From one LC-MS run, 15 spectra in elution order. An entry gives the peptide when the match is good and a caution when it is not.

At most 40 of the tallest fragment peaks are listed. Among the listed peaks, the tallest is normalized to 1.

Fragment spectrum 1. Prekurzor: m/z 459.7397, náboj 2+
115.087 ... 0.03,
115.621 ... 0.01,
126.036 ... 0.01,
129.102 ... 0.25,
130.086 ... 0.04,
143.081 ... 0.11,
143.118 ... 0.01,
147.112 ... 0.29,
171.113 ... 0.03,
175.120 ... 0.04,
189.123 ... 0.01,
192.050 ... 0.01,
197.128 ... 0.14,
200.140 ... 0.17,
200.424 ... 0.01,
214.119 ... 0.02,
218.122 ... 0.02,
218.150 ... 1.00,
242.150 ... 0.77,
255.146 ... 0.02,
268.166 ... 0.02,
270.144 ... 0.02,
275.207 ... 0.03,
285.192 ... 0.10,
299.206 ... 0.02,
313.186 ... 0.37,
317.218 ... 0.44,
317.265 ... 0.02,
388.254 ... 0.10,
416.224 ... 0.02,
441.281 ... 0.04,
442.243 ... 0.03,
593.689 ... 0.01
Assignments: no ion series assigned
Candidate peptides: unknown
Neutral mass: 917.465 Da

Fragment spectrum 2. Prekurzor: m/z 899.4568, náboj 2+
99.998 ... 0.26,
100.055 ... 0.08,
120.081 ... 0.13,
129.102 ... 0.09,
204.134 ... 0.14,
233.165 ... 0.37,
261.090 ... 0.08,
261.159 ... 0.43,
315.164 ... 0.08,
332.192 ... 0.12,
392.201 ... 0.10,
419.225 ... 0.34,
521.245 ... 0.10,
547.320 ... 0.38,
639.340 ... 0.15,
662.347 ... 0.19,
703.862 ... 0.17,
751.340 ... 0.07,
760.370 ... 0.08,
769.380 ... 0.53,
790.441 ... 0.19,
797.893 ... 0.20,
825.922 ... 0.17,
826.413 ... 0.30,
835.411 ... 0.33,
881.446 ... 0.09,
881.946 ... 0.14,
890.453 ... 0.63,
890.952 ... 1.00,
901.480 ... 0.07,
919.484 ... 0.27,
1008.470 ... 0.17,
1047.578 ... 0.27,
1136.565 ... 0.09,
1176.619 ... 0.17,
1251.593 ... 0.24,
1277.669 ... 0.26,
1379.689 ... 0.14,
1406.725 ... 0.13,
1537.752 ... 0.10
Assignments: 120.08 (F immonium), 129.10 (y1-H2O), 204.13 (y2), 233.17 (a2), 261.09 (internal ME), 261.16 (b2), 315.16 (y3-NH3), 332.19 (y3), 392.20 (b3), 419.23 (y4), 521.25 (b4), 547.32 (y5), 639.34 (y11++), 662.35 (y6), 703.86 (y12++), 751.34 (b6), 760.37 (y13-H2O++), 769.38 (y13++), 790.44 (y7), 797.89 (b13++), 825.92 (y14++), 890.45 (p-H2O++), 890.95 (p-H2O++ 13C), 901.48 (y8-H2O), 919.48 (y8), 1008.47 (b8), 1047.58 (y9), 1136.57 (b9), 1176.62 (y10), 1251.59 (b10), 1277.67 (y11), 1379.69 (b11), 1537.75 (y13)
Candidate peptides:
1) FLMETEKEKDKSQGK [99%]
Elemental formula: C77H128N20O27S; Share of listed intensity explained: 85%; Taxon: Akkermansia muciniphila; Neutral mass: 1796.899 Da; Order not shown by the fragments: G14-K15

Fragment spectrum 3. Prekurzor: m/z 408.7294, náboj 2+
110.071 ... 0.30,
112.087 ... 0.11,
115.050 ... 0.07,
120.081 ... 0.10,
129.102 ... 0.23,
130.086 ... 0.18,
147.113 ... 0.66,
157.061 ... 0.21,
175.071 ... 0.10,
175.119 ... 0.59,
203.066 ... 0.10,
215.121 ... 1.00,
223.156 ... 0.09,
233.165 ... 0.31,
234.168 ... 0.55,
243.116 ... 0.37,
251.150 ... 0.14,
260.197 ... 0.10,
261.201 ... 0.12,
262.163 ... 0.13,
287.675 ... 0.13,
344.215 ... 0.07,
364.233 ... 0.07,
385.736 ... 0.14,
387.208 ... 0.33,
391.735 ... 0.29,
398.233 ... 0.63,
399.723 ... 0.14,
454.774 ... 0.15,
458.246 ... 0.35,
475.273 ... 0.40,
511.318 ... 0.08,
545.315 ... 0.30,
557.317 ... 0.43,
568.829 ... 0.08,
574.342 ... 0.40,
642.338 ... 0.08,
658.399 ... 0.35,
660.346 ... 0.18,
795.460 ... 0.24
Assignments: no ion series assigned
Candidate peptides: no peptide assigned
Neutral mass: 815.444 Da

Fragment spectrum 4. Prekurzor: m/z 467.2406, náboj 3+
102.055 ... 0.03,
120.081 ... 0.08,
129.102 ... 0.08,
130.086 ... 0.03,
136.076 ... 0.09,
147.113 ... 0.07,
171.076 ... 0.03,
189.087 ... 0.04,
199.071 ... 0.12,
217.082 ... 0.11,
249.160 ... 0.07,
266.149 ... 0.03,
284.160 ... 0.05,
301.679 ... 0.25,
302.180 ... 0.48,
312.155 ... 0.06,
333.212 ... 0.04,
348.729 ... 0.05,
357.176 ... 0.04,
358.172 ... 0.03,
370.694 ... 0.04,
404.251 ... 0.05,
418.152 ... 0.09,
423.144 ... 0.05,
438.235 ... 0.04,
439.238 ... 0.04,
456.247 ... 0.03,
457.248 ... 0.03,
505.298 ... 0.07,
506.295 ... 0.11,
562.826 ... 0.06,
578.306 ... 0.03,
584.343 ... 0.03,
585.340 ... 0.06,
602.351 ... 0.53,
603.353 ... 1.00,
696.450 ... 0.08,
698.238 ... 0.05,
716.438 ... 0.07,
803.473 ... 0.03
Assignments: no ion series assigned
Candidate peptides: not identified
Neutral mass: 1398.700 Da

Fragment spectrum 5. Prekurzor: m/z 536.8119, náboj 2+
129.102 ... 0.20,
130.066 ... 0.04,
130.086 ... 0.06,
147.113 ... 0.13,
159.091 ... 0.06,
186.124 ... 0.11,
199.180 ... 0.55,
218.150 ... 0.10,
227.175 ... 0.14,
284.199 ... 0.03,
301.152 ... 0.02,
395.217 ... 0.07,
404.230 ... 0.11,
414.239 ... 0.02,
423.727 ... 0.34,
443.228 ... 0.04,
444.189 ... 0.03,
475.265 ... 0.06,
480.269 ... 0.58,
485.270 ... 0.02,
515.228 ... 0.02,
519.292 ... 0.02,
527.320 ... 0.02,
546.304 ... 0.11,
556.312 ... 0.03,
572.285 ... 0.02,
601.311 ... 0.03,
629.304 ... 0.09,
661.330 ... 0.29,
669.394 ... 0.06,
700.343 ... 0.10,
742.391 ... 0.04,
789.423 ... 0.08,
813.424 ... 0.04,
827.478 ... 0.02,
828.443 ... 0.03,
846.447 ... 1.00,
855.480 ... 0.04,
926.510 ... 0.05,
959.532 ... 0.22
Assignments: 129.10 (y1-H2O), 130.09 (y1-NH3), 147.11 (y1), 159.09 (W immonium), 186.12 (internal GK), 199.18 (a2), 218.15 (y2), 227.18 (b2), 284.20 (b3), 301.15 (internal GKD), 395.22 (y7++), 404.23 (y3), 423.73 (y8++), 444.19 (internal DAAW), 475.27 (y4), 480.27 (y9++), 527.32 (b5), 546.30 (y5), 661.33 (y6), 669.39 (b7), 789.42 (y7), 827.48 (a8), 828.44 (y8-H2O), 846.45 (y8), 855.48 (b8), 926.51 (b9), 959.53 (y9)
Candidate peptides:
1) ILGKDAAWAK [99%]
Elemental formula: C50H81N13O13; Share of listed intensity explained: 90%; Taxon: Akkermansia muciniphila; Neutral mass: 1071.609 Da; Order not shown by the fragments: none

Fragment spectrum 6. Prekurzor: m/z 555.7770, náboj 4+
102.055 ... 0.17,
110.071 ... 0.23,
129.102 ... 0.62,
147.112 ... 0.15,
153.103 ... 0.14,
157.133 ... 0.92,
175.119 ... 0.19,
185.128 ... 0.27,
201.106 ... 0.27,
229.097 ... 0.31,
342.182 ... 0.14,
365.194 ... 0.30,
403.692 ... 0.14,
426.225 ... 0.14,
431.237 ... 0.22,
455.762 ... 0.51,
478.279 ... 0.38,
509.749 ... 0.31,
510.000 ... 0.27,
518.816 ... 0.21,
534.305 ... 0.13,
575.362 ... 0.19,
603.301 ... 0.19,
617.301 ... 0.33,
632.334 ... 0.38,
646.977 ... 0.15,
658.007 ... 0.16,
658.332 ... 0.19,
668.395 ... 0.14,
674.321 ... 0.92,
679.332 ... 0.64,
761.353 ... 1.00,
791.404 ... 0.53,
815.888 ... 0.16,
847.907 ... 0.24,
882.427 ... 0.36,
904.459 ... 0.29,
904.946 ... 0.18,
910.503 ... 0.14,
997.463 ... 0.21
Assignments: 102.06 (E immonium), 110.07 (H immonium), 129.10 (y1-H2O), 147.11 (y1), 157.13 (a2), 185.13 (b2), 509.75 (y17++++), 510.00 (y17++++ 13C), 534.31 (y5), 603.30 (y15+++), 646.98 (y16+++), 679.33 (y17+++), 847.91 (y14++), 904.46 (y15++)
Candidate peptides:
1) AIPMIYNKM[Oxidation]DHEVQGAMKK [75%]
2) AIPMIYNKMDHEVQGAM[Oxidation]KK [5%]
3) AIPM[Oxidation]IYNKMDHEVQGAMKK [5%]
Taxon: Akkermansia muciniphila; Neutral mass: 2219.079 Da

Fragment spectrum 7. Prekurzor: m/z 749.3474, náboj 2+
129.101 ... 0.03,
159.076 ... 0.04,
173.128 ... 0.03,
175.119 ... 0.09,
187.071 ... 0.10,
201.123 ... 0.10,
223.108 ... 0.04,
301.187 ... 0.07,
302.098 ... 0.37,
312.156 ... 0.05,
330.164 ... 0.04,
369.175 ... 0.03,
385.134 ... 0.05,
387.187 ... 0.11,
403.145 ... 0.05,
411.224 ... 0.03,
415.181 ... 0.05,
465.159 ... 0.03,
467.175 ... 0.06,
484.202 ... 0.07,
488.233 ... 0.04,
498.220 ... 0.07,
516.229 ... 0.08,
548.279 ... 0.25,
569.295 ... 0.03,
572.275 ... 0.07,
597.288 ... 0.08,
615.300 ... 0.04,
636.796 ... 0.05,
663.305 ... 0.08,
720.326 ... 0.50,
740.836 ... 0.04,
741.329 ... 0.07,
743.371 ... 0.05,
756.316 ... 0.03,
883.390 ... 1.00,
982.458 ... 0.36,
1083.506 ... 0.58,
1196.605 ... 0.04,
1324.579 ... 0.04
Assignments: 159.08 (a2), 173.13 (internal TV-CO), 175.12 (y1), 187.07 (b2), 201.12 (internal TV), 302.10 (b3), 312.16 (internal DIT-H2O), 330.16 (internal DIT), 387.19 (a4), 415.18 (b4), 488.23 (a5), 498.22 (b5-H2O), 516.23 (b5), 548.28 (y5), 597.29 (b6-H2O), 615.30 (b6), 663.31 (y6), 720.33 (y7), 740.84 (p-NH3++), 883.39 (y8), 982.46 (y9), 1083.51 (y10)
Candidate peptides:
1) GEDITVYGDGSQTR [99%]
Elemental formula: C61H96N18O26; Share of listed intensity explained: 83%; Taxon: Akkermansia muciniphila; Neutral mass: 1496.680 Da; Order not shown by the fragments: G1-E2, G10-T13

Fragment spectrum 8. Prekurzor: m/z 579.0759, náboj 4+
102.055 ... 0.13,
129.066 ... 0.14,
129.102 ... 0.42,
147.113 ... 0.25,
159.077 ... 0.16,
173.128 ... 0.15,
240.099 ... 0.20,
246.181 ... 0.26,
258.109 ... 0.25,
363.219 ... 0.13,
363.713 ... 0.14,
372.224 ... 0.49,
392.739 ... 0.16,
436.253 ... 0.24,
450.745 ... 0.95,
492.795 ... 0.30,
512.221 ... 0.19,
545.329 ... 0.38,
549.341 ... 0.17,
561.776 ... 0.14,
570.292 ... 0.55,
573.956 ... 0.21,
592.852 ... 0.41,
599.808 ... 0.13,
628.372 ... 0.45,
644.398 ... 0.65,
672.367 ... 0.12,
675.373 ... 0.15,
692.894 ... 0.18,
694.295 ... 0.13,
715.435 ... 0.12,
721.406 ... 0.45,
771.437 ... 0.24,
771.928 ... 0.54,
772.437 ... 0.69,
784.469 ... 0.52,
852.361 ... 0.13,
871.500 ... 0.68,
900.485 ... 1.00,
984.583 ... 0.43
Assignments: 102.06 (E immonium), 129.10 (y1-H2O), 147.11 (y1), 159.08 (internal TG), 240.10 (internal GEA-H2O), 246.18 (y2), 258.11 (internal GEA), 392.74 (y7++), 436.25 (y8++), 492.80 (y9++), 549.34 (y10++), 592.85 (y11++), 599.81 (b12-H2O++), 628.37 (y12++), 672.37 (b6), 692.89 (y13++), 721.41 (y14++), 771.44 (b7), 771.93 (y15++), 784.47 (y7), 871.50 (y8), 984.58 (y9)
Candidate peptides:
1) KNKVDSVTGEASIISPGRVEVK [99%]
Elemental formula: C99H173N29O34; Share of listed intensity explained: 51%; Taxon: Akkermansia muciniphila; Neutral mass: 2312.274 Da; Order not shown by the fragments: K1-S6, P16-E20

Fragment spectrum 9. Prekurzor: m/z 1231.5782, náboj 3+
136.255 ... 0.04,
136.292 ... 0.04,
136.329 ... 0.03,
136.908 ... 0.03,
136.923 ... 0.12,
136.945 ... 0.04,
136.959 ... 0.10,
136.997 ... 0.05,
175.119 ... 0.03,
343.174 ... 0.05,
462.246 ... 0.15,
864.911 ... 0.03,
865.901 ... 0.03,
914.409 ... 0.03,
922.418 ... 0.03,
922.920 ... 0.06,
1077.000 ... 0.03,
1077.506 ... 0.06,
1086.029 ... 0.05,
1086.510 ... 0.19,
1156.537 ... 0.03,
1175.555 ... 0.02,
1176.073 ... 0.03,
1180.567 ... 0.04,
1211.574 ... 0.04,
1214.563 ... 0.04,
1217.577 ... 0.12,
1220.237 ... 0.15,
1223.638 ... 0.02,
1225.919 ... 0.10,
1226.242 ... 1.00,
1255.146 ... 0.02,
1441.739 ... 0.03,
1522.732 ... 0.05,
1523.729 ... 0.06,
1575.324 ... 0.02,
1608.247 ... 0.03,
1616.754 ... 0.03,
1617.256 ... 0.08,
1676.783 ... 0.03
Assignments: 175.12 (y1), 343.17 (b3), 462.25 (y3), 864.91 (b14++), 922.42 (b15++), 922.92 (b15++ 13C), 1077.00 (b18-H2O++), 1077.51 (b18-NH3++), 1225.92 (p-NH3+++), 1522.73 (y13), 1523.73 (y13 13C)
Candidate peptides:
1) ARDMSRPTHYERNNDIVDLGSNQYPSVDWTR [60%]
2) something unlisted [40%]
Neutral mass: 3691.713 Da

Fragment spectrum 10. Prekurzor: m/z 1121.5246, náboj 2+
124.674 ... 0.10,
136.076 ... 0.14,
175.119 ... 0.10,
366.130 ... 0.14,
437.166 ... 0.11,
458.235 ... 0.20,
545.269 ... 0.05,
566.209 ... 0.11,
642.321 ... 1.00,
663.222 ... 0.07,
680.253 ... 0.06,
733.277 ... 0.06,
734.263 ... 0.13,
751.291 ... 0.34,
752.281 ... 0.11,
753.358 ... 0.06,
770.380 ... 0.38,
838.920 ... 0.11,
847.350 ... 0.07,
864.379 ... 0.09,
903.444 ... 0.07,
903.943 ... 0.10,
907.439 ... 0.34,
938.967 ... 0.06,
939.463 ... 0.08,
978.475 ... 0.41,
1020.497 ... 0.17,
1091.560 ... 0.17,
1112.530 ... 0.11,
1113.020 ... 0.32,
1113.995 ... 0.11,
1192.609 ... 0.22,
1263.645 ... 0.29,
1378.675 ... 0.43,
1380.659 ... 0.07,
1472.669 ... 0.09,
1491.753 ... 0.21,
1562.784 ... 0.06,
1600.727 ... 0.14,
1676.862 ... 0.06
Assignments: 136.08 (Y immonium), 175.12 (y1), 366.13 (b3), 437.17 (b4), 458.24 (y4), 545.27 (y5), 566.21 (b5), 642.32 (y6), 663.22 (b6-NH3), 680.25 (b6), 733.28 (b7-H2O), 734.26 (b7-NH3), 751.29 (b7), 753.36 (y7-NH3), 770.38 (y7), 838.92 (y16++), 847.35 (b8-NH3), 864.38 (b8), 903.44 (y17++), 903.94 (y17++ 13C), 907.44 (y8), 938.97 (y18++), 939.46 (y18++ 13C), 978.48 (y9), 1020.50 (y19++), 1091.56 (y10), 1112.53 (p-H2O++), 1113.02 (p-NH3++), 1192.61 (y11), 1263.65 (y12), 1378.68 (y13), 1472.67 (b14), 1491.75 (y14), 1562.78 (y15), 1600.73 (b15)
Candidate peptides:
1) SDYAENAIDATIAHQPSPGER [99%]
Elemental formula: C94H144N28O36; Share of listed intensity explained: 93%; Taxon: Akkermansia muciniphila; Neutral mass: 2241.035 Da; Order not shown by the fragments: S1-D2, P18-E20

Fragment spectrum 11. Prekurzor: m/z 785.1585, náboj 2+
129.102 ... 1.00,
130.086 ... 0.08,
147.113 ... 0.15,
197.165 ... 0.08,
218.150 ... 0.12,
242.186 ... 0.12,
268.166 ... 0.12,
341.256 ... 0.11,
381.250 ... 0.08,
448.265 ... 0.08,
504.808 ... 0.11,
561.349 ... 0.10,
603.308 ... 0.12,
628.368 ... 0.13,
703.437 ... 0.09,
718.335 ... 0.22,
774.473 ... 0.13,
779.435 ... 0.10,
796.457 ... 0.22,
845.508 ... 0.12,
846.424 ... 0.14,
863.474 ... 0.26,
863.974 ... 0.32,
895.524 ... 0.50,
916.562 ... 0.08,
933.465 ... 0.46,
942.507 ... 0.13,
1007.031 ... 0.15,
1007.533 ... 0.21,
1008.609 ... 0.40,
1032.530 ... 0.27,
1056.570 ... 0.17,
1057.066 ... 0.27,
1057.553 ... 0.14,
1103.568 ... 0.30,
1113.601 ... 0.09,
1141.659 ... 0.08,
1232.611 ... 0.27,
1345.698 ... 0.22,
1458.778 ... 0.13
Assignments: no ion series assigned
Candidate peptides: no reliable match
Neutral mass: 1568.302 Da
Part of the spectrum fits: KLVEGTPAVILEAVSKDEANAAK (3+), giving 147.11 (y1), 218.15 (y2), 242.19 (b2), 341.26 (b3), 603.31 (y6), 628.37 (b6), 718.34 (y7), 796.46 (b8), 895.52 (b9), 933.47 (y9), 1008.61 (b10), 1032.53 (y10), 1103.57 (y11), 1232.61 (y12), 1345.70 (y13), 1458.78 (y14)

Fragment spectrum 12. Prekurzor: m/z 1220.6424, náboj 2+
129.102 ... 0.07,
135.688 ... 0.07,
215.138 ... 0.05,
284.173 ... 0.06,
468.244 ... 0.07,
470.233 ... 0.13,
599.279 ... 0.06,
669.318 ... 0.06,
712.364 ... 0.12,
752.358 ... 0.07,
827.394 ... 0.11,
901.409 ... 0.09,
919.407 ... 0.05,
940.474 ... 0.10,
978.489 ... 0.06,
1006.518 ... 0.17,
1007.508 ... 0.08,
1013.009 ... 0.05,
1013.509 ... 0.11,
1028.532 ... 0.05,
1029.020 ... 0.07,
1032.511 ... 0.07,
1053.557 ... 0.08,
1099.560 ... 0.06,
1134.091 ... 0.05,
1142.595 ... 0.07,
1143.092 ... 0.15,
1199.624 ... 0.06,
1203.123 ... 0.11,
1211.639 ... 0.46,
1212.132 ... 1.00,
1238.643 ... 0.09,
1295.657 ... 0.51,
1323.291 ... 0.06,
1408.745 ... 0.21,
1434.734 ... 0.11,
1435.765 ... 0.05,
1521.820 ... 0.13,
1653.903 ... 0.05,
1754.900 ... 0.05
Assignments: 1032.51 (b10), 1053.56 (y17-H2O++), 1211.64 (p-H2O++), 1212.13 (p-NH3++), 1295.66 (y10), 1408.75 (y11)
Candidate peptides:
1) SAGTPLLNMFIYTPELFDVRR [30%]
2) AARLIYIPERDHTFPATSPER [15%]
3) something unlisted [55%]
Neutral mass: 2439.270 Da

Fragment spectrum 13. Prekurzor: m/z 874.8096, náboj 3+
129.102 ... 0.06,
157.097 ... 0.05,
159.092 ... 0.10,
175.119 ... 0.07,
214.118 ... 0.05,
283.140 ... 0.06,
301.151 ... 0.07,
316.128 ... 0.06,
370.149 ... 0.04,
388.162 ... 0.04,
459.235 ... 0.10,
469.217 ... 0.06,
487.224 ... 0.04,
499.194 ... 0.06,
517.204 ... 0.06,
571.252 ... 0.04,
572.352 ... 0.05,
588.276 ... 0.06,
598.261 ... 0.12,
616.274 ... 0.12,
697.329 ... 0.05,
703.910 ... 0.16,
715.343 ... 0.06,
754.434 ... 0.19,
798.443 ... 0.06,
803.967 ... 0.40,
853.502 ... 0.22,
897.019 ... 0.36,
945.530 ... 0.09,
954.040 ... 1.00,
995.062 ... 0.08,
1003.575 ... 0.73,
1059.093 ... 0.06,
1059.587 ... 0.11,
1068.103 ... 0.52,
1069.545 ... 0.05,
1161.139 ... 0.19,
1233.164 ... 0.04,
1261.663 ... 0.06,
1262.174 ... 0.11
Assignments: 129.10 (a2), 157.10 (b2), 159.09 (W immonium), 175.12 (y1), 214.12 (b3), 283.14 (b4-H2O), 301.15 (b4), 316.13 (internal WE), 388.16 (internal GGSW), 469.22 (b5-H2O), 572.35 (y5), 588.28 (a6), 598.26 (b6-H2O), 616.27 (b6), 697.33 (b7-H2O), 703.91 (y12++), 715.34 (b7), 754.43 (y13++), 798.44 (y7), 803.97 (y14++), 853.50 (y15++), 897.02 (y16++), 945.53 (y17-NH3++), 954.04 (y17++), 995.06 (y18-NH3++), 1003.58 (y18++), 1059.09 (y19-H2O++), 1059.59 (y19-NH3++), 1068.10 (y19++), 1161.14 (y20++), 1233.16 (y22++), 1261.66 (y23++), 1262.17 (y23++ 13C)
Candidate peptides:
1) VGGSWEVNSVVTPLIREPEGNLLR picked at isotope +1 [90%]
Elemental formula: C116H189N33O36; Share of listed intensity explained: 93%; Neutral mass: 2621.407 Da (M+1 peak); Order not shown by the fragments: P13-E17, P18-E19, G20-L23

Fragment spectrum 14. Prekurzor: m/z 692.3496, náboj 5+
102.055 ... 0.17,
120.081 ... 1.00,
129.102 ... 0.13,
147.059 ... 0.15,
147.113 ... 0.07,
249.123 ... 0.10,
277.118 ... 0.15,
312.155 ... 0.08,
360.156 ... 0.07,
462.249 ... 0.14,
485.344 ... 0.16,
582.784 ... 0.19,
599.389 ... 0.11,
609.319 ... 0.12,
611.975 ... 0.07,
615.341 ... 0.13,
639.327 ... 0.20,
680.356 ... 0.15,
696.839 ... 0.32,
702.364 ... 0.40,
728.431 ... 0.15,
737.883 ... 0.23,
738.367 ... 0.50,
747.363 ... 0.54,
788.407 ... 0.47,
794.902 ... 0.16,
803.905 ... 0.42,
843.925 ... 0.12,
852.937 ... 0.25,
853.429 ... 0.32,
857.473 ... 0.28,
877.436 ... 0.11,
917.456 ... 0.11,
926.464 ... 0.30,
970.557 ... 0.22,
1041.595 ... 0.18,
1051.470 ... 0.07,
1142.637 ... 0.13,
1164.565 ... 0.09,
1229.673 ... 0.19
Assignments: no ion series assigned
Candidate peptides: unknown
Neutral mass: 3456.712 Da

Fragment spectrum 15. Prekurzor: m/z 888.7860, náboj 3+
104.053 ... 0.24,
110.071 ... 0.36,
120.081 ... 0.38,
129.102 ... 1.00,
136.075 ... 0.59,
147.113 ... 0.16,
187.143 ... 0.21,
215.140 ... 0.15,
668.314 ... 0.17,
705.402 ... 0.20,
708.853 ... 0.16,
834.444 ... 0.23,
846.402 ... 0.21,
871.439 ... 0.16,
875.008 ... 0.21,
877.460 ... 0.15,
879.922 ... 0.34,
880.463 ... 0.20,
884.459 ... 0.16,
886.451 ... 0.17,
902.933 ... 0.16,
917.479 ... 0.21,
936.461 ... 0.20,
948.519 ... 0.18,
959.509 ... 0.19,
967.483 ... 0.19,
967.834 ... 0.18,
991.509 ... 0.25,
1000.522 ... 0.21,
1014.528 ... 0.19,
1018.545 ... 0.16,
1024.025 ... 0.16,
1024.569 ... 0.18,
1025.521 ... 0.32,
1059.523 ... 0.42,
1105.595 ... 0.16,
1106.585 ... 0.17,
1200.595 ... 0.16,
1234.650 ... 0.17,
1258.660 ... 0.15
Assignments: 104.05 (M immonium), 120.08 (F immonium), 705.40 (y6), 834.44 (y7), 917.48 (b8), 1014.53 (b9), 1105.60 (y10), 1200.60 (b11)
Candidate peptides:
1) ILNRFGDTPEGMVESAIEFAQIAR [90%]
Elemental formula: C117H186N32O37S; Share of listed intensity explained: 19%; Taxon: Akkermansia muciniphila; Neutral mass: 2663.336 Da; Order not shown by the fragments: I1-T8, E10-G11, M12-E14, S15-I17, F19-R24

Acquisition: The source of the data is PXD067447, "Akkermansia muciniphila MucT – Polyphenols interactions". Organism: Akkermansia muciniphila ATCC BAA-835. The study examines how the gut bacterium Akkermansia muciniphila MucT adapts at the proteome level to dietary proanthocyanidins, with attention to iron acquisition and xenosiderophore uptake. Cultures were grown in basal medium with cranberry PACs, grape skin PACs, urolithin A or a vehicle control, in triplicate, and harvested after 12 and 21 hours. Sample details: strain: MucT (ATCC BAA-835); material: cells; medium: basal medium; treatment: vehicle control; time: 12 h. Cleavage enzyme: trypsin. Fragmentation: HCD; instrument: Orbitrap Exploris 480.